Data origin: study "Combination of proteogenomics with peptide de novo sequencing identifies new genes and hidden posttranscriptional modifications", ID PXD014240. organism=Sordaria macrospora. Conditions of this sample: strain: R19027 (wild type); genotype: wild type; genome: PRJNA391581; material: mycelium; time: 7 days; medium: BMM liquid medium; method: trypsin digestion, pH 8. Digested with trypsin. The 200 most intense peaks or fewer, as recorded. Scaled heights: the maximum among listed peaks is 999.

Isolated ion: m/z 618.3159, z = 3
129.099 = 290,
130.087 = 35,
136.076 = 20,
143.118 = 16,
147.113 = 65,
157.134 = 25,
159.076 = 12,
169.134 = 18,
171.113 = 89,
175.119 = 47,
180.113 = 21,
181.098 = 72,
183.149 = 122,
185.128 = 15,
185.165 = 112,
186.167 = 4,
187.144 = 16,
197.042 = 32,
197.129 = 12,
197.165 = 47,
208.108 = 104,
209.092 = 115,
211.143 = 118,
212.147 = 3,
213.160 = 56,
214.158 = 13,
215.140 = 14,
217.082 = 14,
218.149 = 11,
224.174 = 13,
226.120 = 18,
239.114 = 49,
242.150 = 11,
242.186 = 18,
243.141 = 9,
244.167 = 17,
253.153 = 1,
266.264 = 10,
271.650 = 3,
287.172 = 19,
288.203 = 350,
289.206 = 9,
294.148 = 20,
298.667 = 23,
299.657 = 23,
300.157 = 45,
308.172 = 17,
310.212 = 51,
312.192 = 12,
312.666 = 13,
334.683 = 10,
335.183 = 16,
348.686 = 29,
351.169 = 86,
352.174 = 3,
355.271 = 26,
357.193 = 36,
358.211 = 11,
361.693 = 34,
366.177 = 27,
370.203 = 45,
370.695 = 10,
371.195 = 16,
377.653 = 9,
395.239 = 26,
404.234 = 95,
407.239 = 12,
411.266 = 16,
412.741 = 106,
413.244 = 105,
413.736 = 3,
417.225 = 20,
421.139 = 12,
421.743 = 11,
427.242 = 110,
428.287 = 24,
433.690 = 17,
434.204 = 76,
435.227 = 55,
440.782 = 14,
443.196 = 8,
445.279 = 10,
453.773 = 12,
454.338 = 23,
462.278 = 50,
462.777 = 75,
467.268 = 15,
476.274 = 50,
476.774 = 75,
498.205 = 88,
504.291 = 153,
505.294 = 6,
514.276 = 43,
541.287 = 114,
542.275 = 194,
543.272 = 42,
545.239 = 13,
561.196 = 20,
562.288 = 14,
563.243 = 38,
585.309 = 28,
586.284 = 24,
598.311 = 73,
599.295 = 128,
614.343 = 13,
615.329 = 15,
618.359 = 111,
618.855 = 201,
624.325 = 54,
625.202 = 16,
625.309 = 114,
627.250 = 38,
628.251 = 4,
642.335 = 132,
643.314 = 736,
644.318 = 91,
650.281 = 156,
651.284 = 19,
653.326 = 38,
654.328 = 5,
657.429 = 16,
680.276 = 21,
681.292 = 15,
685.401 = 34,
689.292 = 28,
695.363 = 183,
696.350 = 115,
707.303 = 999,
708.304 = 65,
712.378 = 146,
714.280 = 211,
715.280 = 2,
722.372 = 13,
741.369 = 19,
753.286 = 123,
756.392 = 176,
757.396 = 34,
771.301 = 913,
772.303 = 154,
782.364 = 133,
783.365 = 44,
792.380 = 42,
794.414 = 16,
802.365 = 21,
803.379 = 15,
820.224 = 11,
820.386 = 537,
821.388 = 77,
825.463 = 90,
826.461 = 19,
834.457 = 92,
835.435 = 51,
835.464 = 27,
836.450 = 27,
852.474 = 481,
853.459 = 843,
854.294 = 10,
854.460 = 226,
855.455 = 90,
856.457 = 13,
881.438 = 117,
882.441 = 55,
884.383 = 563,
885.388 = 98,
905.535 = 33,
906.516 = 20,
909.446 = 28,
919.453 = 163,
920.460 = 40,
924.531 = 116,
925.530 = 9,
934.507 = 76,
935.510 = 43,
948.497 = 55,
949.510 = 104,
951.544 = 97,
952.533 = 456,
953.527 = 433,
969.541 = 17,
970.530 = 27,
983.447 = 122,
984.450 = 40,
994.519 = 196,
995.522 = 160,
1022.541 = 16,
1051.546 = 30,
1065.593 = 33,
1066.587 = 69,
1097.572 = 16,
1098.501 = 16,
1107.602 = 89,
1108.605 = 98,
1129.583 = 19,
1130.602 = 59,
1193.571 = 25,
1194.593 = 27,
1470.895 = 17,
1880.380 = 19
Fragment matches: 147.113 -> y1 +K | 294.148 -> y2 +M(ox) | 351.169 -> y3 +G | 498.205 -> y4 +M(ox) | 627.250 -> y5 +E | 714.280 -> y6 +S | 771.301 -> y7 +G | 884.383 -> y8 +I | 983.447 -> y9 +V | 226.120 -> b2 +QP | 969.541 -> b9 | 130.087 -> y1-NH3 | 287.172 -> y3-CH4SO | 434.204 -> y4-CH4SO | 650.281 -> y6-CH4SO | 707.303 -> y7-CH4SO | 753.286 -> y7-H2O | 820.386 -> y8-CH4SO | 433.690 -> y8-H2O²⁺ | 919.453 -> y9-CH4SO | 208.108 -> b2-H2O | 209.092 -> b2-NH3 | 404.234 -> b4-H2O | 541.287 -> b5-H2O | 542.275 -> b5-NH3 | 642.335 -> b6-H2O | 643.314 -> b6-NH3 | 370.203 -> b7-H2O²⁺ | 370.695 -> b7-NH3²⁺ | 852.474 -> b8-H2O | 853.459 -> b8-NH3 | 951.544 -> b9-H2O | 952.533 -> b9-NH3 | 476.274 -> b9-H2O²⁺ | 143.118 -> int(IG-CO) | 169.134 -> int(PV-CO) | 171.113 -> int(IG) | 183.149 -> int(PL-CO) | 185.165 -> int(LV-CO) | 197.129 -> int(PV) | 211.143 -> int(PL) | 213.160 -> int(LV) | 217.082 -> int(SE) | 239.114 -> int(HT) | 310.212 -> int(PLV) | 312.192 -> int(TPL) | 421.139 -> int(GSEM(ox)) | 186.167 -> int(LV-CO) M+1 | 212.147 -> int(PL) M+1 | 352.174 -> y3 M+1 | 628.251 -> y5 M+1 | 644.318 -> b6-NH3 M+1 | 651.284 -> y6-CH4SO M+1 | 708.304 -> y7-CH4SO M+1 | 715.280 -> y6 M+1 | 772.303 -> y7 M+1 | 821.388 -> y8-CH4SO M+1 | 854.460 -> b8-NH3 M+1 | 885.388 -> y8 M+1 | 920.460 -> y9-CH4SO M+1 | 984.450 -> y9 M+1
Proposed peptide: QPPVHTPLVIGSEM(ox)GM(ox)K
Assignment confidence: secure, 99%
Mods: oxidation on M14 and oxidation on M16
Formula: C80H133N21O25S2
Theoretical neutral mass: 1851.9223 Da
Explained intensity: 57%
Bond coverage: 10 of 16
Protein: Cyclase (SMACR_03917, A0A8S9A343)
Location: 78-94
Species: Sordaria macrospora
Measured neutral mass: 1851.926 Da